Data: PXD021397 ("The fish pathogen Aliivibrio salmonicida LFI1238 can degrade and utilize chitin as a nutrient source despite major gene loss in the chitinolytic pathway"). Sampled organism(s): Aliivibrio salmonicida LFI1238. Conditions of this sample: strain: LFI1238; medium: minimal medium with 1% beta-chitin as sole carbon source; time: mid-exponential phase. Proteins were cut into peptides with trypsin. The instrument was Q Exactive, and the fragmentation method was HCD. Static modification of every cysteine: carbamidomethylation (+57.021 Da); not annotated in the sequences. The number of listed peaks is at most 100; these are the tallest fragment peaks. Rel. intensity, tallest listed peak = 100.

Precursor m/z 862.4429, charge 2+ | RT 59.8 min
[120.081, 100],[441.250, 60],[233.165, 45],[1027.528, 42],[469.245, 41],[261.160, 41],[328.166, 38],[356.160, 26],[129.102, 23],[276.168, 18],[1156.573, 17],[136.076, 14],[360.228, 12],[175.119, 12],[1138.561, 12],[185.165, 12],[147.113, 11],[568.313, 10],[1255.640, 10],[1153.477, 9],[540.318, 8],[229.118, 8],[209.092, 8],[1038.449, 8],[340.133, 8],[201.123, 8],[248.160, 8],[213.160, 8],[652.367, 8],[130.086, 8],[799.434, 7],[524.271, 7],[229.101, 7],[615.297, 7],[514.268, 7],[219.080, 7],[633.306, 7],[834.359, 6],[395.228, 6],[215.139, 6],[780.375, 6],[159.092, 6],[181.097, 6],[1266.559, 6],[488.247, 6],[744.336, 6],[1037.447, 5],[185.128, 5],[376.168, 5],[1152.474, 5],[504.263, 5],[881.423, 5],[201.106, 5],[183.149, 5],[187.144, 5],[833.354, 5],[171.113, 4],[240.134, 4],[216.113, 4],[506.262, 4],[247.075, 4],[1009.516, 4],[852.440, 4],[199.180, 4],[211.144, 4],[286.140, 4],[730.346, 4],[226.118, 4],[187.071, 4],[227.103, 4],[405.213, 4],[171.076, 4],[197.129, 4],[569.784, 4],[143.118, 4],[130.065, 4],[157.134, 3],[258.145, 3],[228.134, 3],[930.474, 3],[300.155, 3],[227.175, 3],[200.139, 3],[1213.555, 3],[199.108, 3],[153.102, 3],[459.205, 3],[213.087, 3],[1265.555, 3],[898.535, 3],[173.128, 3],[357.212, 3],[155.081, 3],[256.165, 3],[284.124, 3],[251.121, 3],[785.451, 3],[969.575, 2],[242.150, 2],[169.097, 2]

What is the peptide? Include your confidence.
(pyro)-QPFLVEPMFKEFTK
Conf.: confident

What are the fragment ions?
120.081	imm(F)
129.102	y1-H2O
130.086	y1-NH3
147.113	y1
181.097	a2
185.165	int. LV-CO
199.108	int. EP-CO
201.106	int. PM-CO
201.123	int. VE-CO
209.092	b2
213.160	int. LV
227.103	int. EP
229.101	int. PM
229.118	int. VE
233.165	int. FL-CO
240.134	int. KE-H2O
248.160	y2
258.145	int. KE
261.160	int. FL
328.166	a3
356.160	b3
360.228	int. FLV
376.168	int. PMF
395.228	y3
405.213	int. FKE
441.250	a4
469.245	b4
504.263	int. PMFK
506.262	y4-H2O
514.268	y8^2
524.271	y4
540.318	a5
568.313	b5
569.784	y9-H2O^2
633.306	int. PMFKE
652.367	y5
730.346	b12-NH3^2
780.375	int. PMFKEF
799.434	y6
930.474	y7
1009.516	y8-H2O
1027.528	y8
1138.561	y9-H2O
1156.573	y9
1255.640	y10

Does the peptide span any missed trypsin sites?
1 altogether: after K10.

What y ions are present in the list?
y1, y2, y3, y4, y5, y6, y7, y8, y9 and y10.

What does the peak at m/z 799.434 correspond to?
That's y6 at m/z 799.434, in other words the last 6 residues (FKEFTK), charge 1+.

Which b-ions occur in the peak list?
b2, b3, b4 and b5.